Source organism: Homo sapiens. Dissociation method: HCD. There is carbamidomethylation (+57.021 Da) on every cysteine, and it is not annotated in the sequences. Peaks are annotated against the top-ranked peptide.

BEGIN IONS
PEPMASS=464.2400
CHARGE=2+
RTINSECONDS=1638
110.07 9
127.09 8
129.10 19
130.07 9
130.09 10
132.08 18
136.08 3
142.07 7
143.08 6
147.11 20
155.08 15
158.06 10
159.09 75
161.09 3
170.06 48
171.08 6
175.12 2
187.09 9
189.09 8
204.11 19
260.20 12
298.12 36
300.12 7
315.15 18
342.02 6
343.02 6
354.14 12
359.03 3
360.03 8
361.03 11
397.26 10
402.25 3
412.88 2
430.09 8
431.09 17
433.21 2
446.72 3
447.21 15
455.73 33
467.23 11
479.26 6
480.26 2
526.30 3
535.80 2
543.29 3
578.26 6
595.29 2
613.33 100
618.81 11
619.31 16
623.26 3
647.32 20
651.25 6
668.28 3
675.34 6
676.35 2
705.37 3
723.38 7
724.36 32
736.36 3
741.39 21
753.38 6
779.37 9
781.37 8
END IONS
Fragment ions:
147.11 → y1
260.20 → y2
397.26 → y3
526.30 → y4
613.33 → y5
741.39 → y6
315.15 → b2
668.28 → b5
781.37 → b6
129.10 → y1-18
130.09 → y1-17
723.38 → y6-18
724.36 → y6-17
298.12 → b2-17
651.25 → b5-17
455.73 → p-17^2
354.14 → int SEH
467.23 → int SEHI
110.07 → immonium H
159.09 → immonium W
Assignment: WQSEHIK (0.99)
Monoisotopic mass: 926.4610 Da; Precursor mass error: +4.8 ppm; From protein: Proline-serine-threonine phosphatase-interacting protein 2 (PSTPIP2, Q9H939); Protein's organism: Homo sapiens; Order taken from the database: none